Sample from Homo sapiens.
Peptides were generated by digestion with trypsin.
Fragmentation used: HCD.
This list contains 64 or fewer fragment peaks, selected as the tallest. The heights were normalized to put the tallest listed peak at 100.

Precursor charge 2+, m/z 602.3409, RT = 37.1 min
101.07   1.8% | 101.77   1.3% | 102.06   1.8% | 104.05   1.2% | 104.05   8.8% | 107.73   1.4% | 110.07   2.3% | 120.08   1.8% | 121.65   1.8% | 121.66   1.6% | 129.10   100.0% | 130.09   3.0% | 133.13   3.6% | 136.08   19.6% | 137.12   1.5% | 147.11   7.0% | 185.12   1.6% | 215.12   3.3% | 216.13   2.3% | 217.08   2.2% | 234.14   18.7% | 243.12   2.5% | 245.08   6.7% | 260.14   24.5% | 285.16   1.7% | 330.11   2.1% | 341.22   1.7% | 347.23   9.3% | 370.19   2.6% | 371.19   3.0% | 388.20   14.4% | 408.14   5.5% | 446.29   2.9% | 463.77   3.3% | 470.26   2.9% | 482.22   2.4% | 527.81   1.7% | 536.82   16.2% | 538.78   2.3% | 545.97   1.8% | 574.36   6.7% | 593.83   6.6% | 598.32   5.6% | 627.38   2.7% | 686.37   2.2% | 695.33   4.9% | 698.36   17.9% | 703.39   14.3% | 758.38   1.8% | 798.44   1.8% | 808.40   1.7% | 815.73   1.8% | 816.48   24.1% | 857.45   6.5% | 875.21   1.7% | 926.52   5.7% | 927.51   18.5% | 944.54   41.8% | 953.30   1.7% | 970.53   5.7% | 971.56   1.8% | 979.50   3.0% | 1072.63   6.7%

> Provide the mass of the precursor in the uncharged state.
Using (m/z − 1.00728) × 2, the mass is 1202.667 Da.

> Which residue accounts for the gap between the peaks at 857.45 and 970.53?
A difference of 113.08 is observed; it matches leucine or isoleucine (L/I), residue mass 113.08.

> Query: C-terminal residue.
Lysine, K.

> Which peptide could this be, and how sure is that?
MKQLEQVLSK
Posterior probability: 0.99
Other possibilities: none

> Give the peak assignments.
m/z 147.11: y(1) +K
m/z 234.14: y(2) +S
m/z 347.23: y(3) +L
m/z 446.29: y(4) +V
m/z 574.36: y(5) +Q
m/z 703.39: y(6) +E
m/z 816.48: y(7) +L
m/z 944.54: y(8) +Q
m/z 1072.63: y(9) +K
m/z 536.82: y(9)++
m/z 260.14: b(2) +MK
m/z 388.20: b(3) +Q
m/z 758.38: b(6) +LEQ
m/z 857.45: b(7) +V
m/z 970.53: b(8) +L
m/z 129.10: y(1)-H2O
m/z 130.09: y(1)-NH3
m/z 216.13: y(2)-H2O
m/z 686.37: y(6)-NH3
m/z 926.52: y(8)-H2O
m/z 927.51: y(8)-NH3
m/z 463.77: y(8)-H2O++
m/z 527.81: y(9)-H2O++
m/z 243.12: b(2)-NH3
m/z 370.19: b(3)-H2O
m/z 593.83: p-NH3++
m/z 341.22: int QVL
m/z 371.19: int QLE
m/z 470.26: int LEQV
m/z 101.07: imm Q
m/z 102.06: imm E
m/z 104.05: imm M

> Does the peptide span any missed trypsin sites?
1 left uncut: after K2.

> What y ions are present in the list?
y1, y2, y3, y4, y5, y6, y7, y8 and y9.